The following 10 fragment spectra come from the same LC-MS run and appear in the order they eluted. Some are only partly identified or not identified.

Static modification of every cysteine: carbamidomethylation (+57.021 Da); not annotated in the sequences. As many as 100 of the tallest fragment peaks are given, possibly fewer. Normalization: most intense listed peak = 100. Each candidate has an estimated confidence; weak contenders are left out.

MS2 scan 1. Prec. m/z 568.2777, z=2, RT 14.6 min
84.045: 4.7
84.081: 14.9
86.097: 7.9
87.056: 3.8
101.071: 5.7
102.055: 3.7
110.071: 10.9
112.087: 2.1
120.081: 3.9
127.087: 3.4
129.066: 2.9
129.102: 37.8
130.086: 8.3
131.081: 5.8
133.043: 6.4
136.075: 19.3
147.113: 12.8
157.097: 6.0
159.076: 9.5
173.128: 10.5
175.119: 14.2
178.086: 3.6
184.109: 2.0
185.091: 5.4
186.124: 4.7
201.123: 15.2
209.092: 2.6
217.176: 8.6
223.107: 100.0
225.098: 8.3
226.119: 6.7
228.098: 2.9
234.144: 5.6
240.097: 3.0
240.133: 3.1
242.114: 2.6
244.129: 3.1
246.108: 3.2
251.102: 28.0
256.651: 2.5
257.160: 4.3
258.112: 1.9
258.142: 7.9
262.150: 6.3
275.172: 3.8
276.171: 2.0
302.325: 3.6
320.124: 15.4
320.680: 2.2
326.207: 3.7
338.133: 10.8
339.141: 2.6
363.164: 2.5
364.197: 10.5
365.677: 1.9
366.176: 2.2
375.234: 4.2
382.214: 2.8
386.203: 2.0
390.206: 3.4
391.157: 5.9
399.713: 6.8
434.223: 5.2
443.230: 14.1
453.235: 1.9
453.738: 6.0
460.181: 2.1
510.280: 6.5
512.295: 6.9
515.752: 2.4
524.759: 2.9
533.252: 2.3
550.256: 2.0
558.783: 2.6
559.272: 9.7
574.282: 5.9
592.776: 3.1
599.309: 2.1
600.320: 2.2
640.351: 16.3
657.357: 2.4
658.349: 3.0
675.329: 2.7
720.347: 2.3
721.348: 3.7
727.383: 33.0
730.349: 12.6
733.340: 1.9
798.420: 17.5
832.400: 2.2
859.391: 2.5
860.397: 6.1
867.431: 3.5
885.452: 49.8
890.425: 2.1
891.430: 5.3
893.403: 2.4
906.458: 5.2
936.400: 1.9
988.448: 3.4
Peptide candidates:
1) SYSASAGHLSR [99%]
Elemental formula: C47H74N16O17
Error: -0.8 ppm
Precursor neutral mass: 1134.541 Da
Interpreted peaks: {"223.107": "a2", "885.452": "y9", "727.383": "y7", "251.102": "b2", "136.075": "immonium Y", "798.420": "y8", "640.351": "y6", "320.124": "b3-H2O", "201.123": "int. LS", "175.119": "y1", "443.230": "y9++", "110.071": "immonium H", "338.133": "b3", "173.128": "int. LS-CO", "364.197": "y7++", "559.272": "precursor-H2O++", "159.076": "int. SA", "86.097": "immonium L/I", "512.295": "y4", "399.713": "y8++", "262.150": "y2", "391.157": "b4-H2O", "131.081": "int. SA-CO", "101.071": "int. AG-CO", "434.223": "y9-H2O++", "375.234": "y3", "246.108": "int. SAS", "129.066": "int. AG", "524.759": "y10++", "228.098": "int. SAS-H2O", "515.752": "y10-H2O++", "320.680": "y6++", "112.087": "immonium R-NH3"}

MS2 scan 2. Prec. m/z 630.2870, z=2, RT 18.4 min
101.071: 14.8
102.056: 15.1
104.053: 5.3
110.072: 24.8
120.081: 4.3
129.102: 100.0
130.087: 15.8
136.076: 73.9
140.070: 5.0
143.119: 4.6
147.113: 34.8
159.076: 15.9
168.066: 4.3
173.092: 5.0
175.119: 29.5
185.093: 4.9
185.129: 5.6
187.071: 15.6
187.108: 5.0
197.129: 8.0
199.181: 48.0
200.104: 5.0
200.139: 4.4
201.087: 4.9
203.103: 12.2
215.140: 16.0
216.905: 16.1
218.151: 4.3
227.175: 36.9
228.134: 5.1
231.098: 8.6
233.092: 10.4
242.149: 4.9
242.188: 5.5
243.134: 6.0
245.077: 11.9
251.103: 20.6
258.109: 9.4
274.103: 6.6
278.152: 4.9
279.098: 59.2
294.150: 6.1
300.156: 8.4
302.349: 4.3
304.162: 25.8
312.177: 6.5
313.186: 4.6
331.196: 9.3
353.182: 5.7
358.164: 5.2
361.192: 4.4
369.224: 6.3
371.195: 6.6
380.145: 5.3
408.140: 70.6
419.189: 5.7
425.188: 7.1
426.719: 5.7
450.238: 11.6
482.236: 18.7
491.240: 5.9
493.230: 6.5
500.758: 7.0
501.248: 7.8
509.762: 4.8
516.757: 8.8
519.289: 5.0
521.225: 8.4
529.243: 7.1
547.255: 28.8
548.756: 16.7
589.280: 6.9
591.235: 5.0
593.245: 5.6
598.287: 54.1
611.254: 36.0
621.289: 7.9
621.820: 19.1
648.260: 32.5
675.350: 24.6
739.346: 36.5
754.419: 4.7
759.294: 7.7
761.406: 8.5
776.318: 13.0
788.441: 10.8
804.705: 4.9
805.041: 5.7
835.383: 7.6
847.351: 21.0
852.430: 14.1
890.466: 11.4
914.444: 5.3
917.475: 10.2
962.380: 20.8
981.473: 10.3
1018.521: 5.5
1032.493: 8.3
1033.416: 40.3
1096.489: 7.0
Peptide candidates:
1) YDEIKGEM[Oxidation]MK [65%]
2) YDEIKGEMM[Oxidation]K [30%]
Species: Giardia duodenalis
Precursor neutral mass: 1258.559 Da
Interpreted peaks for the first candidate: {"129.102": "y1-H2O", "136.076": "immonium Y", "408.140": "b3", "279.098": "b2", "598.287": "precursor-CH4SO++", "739.346": "y6", "611.254": "y5", "147.113": "y1", "547.255": "y5-CH4SO", "675.350": "y6-CH4SO", "251.103": "a2", "482.236": "y8-H2O++", "548.756": "y9++", "130.087": "y1-NH3", "102.056": "immonium E", "852.430": "y7", "981.473": "y8", "917.475": "y8-CH4SO", "516.757": "y9-CH4SO++", "521.225": "b4", "835.383": "b7", "425.188": "y3", "493.230": "a4", "491.240": "y8++", "426.719": "y7++", "593.245": "y5-H2O", "104.053": "immonium M", "380.145": "a3", "278.152": "y2", "361.192": "y3-CH4SO"}
Likely co-fragmented peptide: LLADAQGGDDER (2+, m/z 630.30): y1 175.119, b2 227.175, y2 304.162, y3 419.189, y5 591.235, y6 648.260, y7 776.318, y8 847.351, y9 962.380, y10 1033.416

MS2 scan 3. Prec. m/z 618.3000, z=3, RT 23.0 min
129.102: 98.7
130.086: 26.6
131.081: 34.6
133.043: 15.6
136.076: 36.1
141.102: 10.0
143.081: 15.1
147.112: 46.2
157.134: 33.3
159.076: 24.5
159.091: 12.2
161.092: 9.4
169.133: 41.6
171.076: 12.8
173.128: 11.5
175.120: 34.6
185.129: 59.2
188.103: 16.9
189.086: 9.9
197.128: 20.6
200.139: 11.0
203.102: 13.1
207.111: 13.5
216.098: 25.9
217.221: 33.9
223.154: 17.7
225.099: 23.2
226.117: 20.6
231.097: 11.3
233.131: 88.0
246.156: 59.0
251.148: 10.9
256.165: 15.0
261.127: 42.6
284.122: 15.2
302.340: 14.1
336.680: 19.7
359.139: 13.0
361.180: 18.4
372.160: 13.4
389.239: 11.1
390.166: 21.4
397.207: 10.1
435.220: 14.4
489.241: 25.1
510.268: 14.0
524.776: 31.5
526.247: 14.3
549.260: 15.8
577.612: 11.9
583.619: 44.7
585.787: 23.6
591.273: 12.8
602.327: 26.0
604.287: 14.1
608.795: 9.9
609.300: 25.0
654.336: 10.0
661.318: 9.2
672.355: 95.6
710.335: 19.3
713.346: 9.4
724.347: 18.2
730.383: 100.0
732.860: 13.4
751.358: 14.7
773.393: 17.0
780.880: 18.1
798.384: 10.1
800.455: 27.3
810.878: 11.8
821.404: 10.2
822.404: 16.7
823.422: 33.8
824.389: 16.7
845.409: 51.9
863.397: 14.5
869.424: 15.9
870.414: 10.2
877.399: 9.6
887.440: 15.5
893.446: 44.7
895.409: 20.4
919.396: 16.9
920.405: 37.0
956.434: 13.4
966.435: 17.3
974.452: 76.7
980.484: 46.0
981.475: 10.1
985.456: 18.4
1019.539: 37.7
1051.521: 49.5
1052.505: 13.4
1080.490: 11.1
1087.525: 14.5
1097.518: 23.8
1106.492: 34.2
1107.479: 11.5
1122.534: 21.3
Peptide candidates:
1) KSATESFSGANTPGEIEK [90%]
Elemental formula: C78H125N21O31
Error: -3.7 ppm
Precursor neutral mass: 1851.878 Da
Interpreted peaks: {"129.102": "y1-H2O", "672.355": "y6", "147.112": "y1", "130.086": "y1-NH3", "895.409": "b9", "336.680": "y6++", "724.347": "y14-H2O++", "966.435": "b10", "773.393": "y7", "869.424": "y8-H2O", "887.440": "y8", "751.358": "b7", "435.220": "y8-H2O++", "604.287": "b6", "591.273": "b12++", "810.878": "y16-NH3++", "389.239": "y3", "1080.490": "b11", "870.414": "y8-NH3", "654.336": "y6-H2O", "877.399": "b9-H2O"}
Likely co-fragmented peptide: M[Oxidation]LEDQLQDAR (2+, m/z 617.79): y1 175.120, y2 246.156, b2 261.127, y3 361.180, b3 390.166, y4 489.241, y5 602.327, y6 730.383, y7 845.409, y8 974.452, y9 1087.525

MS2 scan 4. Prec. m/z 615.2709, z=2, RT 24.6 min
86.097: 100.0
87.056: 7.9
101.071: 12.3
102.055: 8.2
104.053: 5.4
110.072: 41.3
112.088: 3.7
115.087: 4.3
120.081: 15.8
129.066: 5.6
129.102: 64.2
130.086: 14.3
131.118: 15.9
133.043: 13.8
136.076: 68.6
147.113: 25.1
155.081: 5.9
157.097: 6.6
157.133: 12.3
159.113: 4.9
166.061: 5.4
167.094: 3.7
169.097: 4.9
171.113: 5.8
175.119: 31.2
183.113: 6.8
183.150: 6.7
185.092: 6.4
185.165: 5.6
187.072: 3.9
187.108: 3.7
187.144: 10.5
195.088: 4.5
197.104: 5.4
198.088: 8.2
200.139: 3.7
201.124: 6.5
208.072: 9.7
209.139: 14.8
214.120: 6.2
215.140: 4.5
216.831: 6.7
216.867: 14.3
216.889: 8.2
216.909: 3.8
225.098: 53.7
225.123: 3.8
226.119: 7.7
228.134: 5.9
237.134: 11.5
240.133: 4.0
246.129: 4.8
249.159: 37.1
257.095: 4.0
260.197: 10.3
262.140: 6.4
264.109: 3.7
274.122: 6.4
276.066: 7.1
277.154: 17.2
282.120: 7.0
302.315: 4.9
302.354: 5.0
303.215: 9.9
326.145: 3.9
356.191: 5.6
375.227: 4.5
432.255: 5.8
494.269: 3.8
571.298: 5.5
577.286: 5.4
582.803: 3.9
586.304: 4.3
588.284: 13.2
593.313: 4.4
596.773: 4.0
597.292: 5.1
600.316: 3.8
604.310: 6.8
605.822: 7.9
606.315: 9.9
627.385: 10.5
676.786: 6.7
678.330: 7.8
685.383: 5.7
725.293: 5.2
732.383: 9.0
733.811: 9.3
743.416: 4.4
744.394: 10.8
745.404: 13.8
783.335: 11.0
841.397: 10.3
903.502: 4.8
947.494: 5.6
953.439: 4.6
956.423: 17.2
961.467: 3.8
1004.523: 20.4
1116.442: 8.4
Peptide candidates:
1) ICDYTSDLDK [99%]
Elemental formula: C51H80N12O21S
Error: -0.7 ppm
Species: Giardia duodenalis
Precursor neutral mass: 1228.527 Da
Interpreted peaks: {"86.097": "immonium L/I", "136.076": "immonium Y", "129.102": "y1-H2O", "147.113": "y1", "956.423": "y8", "130.086": "y1-NH3", "133.043": "immonium C(cam)", "841.397": "y7", "1116.442": "y9", "678.330": "y6", "274.122": "b2", "262.140": "y2", "577.286": "y5", "246.129": "a2", "375.227": "y3"}

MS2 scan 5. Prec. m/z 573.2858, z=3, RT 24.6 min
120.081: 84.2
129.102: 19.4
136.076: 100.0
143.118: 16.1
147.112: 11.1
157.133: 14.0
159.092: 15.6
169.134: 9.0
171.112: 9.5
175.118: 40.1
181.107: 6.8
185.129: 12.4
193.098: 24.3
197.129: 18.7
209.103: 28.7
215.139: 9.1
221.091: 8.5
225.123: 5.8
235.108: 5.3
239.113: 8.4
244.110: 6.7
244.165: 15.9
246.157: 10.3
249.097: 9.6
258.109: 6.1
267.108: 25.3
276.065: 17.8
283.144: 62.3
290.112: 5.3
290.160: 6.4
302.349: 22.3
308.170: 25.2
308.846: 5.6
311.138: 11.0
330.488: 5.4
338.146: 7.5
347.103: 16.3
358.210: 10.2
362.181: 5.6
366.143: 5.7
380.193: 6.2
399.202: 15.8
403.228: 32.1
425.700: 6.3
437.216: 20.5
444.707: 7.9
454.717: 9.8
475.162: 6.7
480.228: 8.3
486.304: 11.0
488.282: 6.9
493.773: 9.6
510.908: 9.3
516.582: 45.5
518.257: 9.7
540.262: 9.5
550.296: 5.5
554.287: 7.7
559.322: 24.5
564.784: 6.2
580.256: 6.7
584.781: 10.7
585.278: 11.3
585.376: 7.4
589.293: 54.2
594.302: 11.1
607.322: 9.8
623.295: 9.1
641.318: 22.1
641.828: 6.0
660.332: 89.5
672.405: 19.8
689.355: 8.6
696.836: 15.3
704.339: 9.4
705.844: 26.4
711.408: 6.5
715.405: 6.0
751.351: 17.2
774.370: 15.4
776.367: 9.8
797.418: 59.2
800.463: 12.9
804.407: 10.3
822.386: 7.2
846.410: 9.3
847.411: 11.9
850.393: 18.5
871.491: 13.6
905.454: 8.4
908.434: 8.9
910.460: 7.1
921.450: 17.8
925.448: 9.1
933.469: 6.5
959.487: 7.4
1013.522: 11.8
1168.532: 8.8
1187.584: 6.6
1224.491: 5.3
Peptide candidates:
1) VAHEIGWQHAADVER [99%]
Elemental formula: C75H112N24O23
Error: +1.4 ppm
Species: Giardia duodenalis
Precursor neutral mass: 1716.836 Da
Interpreted peaks: {"660.332": "y6", "589.293": "y5", "516.582": "y13+++", "175.118": "y1", "403.228": "y3", "705.844": "y12++", "308.170": "b3", "641.318": "y11++", "437.216": "b4", "921.450": "b8", "143.118": "a2", "399.202": "y7++", "159.092": "immonium W", "774.370": "y13++", "696.836": "y12-H2O++", "585.278": "y10++ iso1", "584.781": "y10++", "607.322": "b6", "454.717": "y8-NH3++", "518.257": "y4", "540.262": "y14+++", "171.112": "b2", "925.448": "y8", "908.434": "y8-NH3", "1168.532": "y10", "338.146": "int. AHE", "290.160": "b3-H2O", "380.193": "int. HEI", "258.109": "int. AAD", "362.181": "int. HEI-H2O", "550.296": "b5"}

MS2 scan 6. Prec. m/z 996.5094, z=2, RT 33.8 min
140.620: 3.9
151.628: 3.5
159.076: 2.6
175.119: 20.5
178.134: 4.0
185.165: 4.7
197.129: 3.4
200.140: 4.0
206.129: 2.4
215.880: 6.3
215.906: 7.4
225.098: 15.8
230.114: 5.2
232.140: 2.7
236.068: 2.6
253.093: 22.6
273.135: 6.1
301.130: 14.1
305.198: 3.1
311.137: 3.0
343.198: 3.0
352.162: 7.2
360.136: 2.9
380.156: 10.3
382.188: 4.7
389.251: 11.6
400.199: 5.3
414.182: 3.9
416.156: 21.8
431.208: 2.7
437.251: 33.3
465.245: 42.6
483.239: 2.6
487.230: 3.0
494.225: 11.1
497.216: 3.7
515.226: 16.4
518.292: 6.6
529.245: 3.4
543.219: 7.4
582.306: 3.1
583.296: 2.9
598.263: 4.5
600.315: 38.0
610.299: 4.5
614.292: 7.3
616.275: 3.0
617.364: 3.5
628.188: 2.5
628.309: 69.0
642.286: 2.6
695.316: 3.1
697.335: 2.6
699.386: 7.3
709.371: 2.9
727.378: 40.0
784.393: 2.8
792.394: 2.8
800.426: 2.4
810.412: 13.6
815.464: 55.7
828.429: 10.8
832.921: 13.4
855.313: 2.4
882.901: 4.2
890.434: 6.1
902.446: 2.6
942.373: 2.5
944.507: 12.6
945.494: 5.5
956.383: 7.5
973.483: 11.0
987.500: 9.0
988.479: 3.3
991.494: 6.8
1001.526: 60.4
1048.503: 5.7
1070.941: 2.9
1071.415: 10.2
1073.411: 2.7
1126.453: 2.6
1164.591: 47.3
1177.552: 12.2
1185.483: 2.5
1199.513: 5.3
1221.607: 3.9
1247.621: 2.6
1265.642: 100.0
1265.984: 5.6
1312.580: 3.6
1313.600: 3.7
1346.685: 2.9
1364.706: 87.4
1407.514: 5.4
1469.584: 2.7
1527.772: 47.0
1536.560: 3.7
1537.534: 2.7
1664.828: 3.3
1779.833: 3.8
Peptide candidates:
1) IVDHYVTYGEPTVETIR [99%]
Elemental formula: C90H138N22O29
Error: +2.1 ppm
Species: Giardia duodenalis
Precursor neutral mass: 1991.004 Da
Interpreted peaks: {"1265.642": "y11", "1364.706": "y12", "628.309": "b5", "1001.526": "y9", "815.464": "y7", "1164.591": "y10", "1527.772": "y13", "465.245": "b4", "727.378": "b6", "600.315": "a5", "437.251": "a4", "253.093": "int. DH", "416.156": "int. DHY", "175.119": "y1", "515.226": "int. VDHY", "225.098": "int. DH-CO", "301.130": "int. HY", "810.412": "b7-H2O", "832.921": "y14++", "944.507": "y8", "1177.552": "b10", "389.251": "y3", "973.483": "b8-H2O", "828.429": "b7", "987.500": "precursor-H2O++", "699.386": "a6", "352.162": "int. VDH", "991.494": "b8", "518.292": "y4", "890.434": "y15++", "273.135": "int. HY-CO", "1048.503": "b9", "400.199": "int. HYV", "185.165": "a2", "610.299": "b5-H2O", "617.364": "y5", "1664.828": "y14", "1346.685": "y12-H2O", "709.371": "b6-H2O", "1247.621": "y11-H2O", "800.426": "a7"}

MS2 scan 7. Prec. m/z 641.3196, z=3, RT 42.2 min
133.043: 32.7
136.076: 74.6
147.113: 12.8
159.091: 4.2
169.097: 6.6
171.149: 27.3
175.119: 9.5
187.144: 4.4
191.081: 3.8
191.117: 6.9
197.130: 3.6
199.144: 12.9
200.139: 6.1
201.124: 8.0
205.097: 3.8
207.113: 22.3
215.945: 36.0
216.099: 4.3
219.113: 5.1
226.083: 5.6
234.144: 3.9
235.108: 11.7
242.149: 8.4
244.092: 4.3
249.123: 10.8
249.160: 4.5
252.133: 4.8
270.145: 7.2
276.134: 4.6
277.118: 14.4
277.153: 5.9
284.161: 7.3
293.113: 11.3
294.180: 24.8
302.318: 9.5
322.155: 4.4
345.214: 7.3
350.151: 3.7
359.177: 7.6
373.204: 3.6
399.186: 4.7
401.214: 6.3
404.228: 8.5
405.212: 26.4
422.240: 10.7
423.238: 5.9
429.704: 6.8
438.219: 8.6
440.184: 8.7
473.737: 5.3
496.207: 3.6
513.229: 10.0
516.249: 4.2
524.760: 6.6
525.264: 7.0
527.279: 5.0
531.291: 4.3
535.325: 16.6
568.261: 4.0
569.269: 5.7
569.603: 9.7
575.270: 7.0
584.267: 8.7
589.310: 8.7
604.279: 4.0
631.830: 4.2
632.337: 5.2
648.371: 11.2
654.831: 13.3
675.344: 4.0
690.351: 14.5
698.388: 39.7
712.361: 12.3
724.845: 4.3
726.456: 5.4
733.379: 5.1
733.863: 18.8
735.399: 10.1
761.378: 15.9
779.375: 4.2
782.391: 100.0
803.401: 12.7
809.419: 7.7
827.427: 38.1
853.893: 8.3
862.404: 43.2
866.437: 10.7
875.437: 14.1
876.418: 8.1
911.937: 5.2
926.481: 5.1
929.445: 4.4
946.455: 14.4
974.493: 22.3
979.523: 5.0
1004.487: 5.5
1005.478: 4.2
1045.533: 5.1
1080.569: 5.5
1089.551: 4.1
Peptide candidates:
1) VVCPSAMAYLCLRPER [99%]
Elemental formula: C82H136N24O23S3
Error: -0.1 ppm
Species: Giardia duodenalis
Precursor neutral mass: 1920.937 Da
Interpreted peaks: {"782.391": "y13++", "136.076": "immonium Y", "862.404": "y14++", "133.043": "immonium C(cam)", "171.149": "a2", "733.863": "y12++", "761.378": "b13++", "690.351": "y11++", "654.831": "y10++", "199.144": "b2", "175.119": "y1", "589.310": "y9++", "438.219": "b4-H2O", "853.893": "y14-NH3++", "359.177": "b3", "575.270": "y14+++", "401.214": "y3", "911.937": "y15++", "926.481": "y7-NH3", "527.279": "int. CLRP", "1089.551": "y8-NH3"}

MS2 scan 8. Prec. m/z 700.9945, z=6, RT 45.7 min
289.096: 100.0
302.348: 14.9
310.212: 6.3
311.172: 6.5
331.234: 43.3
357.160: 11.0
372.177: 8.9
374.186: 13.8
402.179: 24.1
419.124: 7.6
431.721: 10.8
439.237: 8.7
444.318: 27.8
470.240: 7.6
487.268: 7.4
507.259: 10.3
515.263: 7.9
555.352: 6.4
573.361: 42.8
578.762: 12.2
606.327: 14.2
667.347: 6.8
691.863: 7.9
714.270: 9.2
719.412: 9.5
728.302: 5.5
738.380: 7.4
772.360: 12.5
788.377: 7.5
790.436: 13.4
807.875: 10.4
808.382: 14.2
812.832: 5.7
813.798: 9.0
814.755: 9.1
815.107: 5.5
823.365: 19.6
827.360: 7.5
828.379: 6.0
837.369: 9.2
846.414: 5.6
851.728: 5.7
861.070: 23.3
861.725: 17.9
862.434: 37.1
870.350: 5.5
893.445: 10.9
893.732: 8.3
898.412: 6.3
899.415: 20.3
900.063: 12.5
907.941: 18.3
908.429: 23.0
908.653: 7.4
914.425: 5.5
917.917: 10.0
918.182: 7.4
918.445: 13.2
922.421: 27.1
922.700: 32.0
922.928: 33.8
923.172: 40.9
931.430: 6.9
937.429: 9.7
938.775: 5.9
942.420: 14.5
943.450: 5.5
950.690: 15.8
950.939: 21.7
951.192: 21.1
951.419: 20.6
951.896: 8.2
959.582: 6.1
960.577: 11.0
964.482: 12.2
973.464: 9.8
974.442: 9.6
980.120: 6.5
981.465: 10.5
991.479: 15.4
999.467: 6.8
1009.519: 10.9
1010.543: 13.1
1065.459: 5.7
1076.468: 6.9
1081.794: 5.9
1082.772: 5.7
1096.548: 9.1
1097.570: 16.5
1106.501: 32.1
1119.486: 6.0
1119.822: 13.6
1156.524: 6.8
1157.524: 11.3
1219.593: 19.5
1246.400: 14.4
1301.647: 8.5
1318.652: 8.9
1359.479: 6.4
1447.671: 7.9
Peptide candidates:
1) GCALLGMECHVCCPDHKDFKPIKEVIDECEEIIAK [90%]
Elemental formula: C178H286N48O57S6
Error: -1.1 ppm
Species: Giardia duodenalis
Precursor neutral mass: 4199.923 Da
Interpreted peaks: {"289.096": "b3", "331.234": "y3", "573.361": "y5", "862.434": "y7", "1106.501": "y9", "444.318": "y4", "402.179": "b4", "1219.593": "y10", "991.479": "y8", "374.186": "a4", "431.721": "y7++", "973.464": "y8-H2O", "974.442": "y8-NH3", "372.177": "int. EEI", "1318.652": "y11", "515.263": "b5", "419.124": "int. ECE", "487.268": "a5", "555.352": "y5-H2O"}

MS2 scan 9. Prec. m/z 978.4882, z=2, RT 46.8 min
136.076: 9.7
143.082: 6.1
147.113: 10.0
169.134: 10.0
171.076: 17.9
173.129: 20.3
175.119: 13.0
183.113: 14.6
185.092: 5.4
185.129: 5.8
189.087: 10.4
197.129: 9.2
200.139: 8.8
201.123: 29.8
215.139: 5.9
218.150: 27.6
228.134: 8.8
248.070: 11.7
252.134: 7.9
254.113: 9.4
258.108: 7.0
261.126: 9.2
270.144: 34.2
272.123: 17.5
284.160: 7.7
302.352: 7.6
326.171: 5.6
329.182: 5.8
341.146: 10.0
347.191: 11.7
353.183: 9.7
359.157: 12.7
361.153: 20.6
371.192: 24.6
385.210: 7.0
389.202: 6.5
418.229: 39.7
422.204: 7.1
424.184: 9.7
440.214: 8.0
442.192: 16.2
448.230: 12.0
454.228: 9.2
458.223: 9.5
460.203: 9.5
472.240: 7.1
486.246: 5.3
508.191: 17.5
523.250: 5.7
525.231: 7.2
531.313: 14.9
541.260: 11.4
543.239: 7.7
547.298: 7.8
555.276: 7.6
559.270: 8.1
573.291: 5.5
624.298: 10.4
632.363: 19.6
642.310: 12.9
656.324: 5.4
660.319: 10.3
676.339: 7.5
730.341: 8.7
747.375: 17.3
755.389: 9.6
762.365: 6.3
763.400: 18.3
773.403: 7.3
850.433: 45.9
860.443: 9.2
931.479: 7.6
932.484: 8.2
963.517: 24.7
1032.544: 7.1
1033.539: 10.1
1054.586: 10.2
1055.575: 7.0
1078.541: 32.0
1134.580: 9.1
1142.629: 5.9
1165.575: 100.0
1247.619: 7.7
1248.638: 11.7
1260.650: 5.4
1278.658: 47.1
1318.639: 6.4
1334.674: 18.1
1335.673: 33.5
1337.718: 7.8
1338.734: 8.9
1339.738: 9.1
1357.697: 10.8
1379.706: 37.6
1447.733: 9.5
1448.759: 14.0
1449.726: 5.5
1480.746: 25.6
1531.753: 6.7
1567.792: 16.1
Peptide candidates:
1) VTSTSTTLSDISMTIAEAK [90%]
Elemental formula: C81H142N20O33S
Error: -7.7 ppm
Precursor neutral mass: 1954.962 Da
Interpreted peaks: {"1165.575": "y11", "1278.658": "y12", "850.433": "y8", "418.229": "y4", "1379.706": "y13", "270.144": "b3-H2O", "1078.541": "y10", "201.123": "b2", "218.150": "y2", "1480.746": "y14", "963.517": "y9", "371.192": "b4-H2O", "173.129": "a2", "632.363": "y6", "763.400": "y7", "171.076": "int. TS-H2O", "272.123": "int. AEA", "1567.792": "y15", "531.313": "y5", "183.113": "b2-H2O", "347.191": "y3", "189.087": "int. TS", "660.319": "b7-H2O", "147.113": "y1", "458.223": "b5-H2O", "254.113": "int. AEA-H2O", "197.129": "int. TL-H2O", "200.139": "y2-H2O", "559.270": "b6-H2O", "773.403": "b8-H2O", "385.210": "int. IAEA", "389.202": "b4", "215.139": "int. TL", "329.182": "y3-H2O", "185.129": "int. IA", "1260.650": "y12-H2O"}

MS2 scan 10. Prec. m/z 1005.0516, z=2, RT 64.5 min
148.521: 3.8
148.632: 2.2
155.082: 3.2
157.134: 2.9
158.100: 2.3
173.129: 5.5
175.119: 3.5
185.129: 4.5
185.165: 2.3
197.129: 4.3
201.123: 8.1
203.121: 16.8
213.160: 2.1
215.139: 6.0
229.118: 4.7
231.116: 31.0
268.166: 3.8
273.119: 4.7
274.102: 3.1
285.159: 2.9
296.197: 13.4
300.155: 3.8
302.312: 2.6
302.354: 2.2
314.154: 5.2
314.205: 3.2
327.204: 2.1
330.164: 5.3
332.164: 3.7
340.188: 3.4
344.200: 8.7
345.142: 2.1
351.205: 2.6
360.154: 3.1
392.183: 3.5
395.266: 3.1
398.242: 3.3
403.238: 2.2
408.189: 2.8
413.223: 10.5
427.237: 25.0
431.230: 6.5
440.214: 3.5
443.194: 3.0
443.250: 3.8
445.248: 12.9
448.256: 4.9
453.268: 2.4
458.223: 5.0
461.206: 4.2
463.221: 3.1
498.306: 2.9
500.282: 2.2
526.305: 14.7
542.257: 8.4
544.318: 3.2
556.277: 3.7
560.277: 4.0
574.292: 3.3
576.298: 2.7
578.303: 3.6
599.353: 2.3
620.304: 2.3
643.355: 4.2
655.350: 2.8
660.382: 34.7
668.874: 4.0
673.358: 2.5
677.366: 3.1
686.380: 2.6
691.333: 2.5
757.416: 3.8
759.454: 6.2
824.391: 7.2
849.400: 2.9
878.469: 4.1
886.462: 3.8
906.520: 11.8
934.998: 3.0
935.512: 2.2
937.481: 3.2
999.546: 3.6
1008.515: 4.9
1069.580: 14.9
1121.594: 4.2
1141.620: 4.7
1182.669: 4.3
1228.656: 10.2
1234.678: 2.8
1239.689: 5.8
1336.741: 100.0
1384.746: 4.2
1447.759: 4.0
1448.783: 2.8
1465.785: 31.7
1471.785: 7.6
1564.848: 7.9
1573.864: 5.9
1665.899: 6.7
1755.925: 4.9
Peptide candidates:
1) MVITVEPGLYFVPGFLAR [99%]
Elemental formula: C97H149N21O23S
Error: +1.5 ppm
Precursor neutral mass: 2008.089 Da
Interpreted peaks: {"1336.741": "y12", "660.382": "y6", "1465.785": "y13", "231.116": "b2", "427.237": "b4-H2O", "203.121": "a2", "1069.580": "y9", "526.305": "b5-H2O", "296.197": "int. VIT-H2O", "445.248": "b4", "906.520": "y8", "344.200": "b3", "201.123": "int. TV", "1564.848": "y14", "1665.899": "y15", "431.230": "int. PGLY", "759.454": "y7", "215.139": "int. IT", "1239.689": "y11", "173.129": "int. TV-CO", "330.164": "int. TVE", "229.118": "int. VE", "185.129": "int. LA", "197.129": "int. VP", "1182.669": "y10", "643.355": "y6-NH3", "668.874": "y12++", "268.166": "int. PGL", "443.250": "int. ITVE", "175.119": "y1", "314.205": "int. VIT", "544.318": "b5", "155.082": "int. PG", "677.366": "int. PGLYFV", "157.134": "int. LA-CO", "655.350": "b6-H2O", "673.358": "b6", "185.165": "int. VI-CO", "213.160": "int. VI"}

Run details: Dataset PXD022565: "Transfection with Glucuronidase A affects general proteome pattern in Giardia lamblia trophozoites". The sample comes from Giardia duodenalis assemblage B. Conditions of this sample: strain: WBC6; material: trophozoites; genotype: wild type (untransfected); medium: modified TYI-S-33. Proteins were proteolysed with trypsin. Instrument: Q Exactive HF, HCD.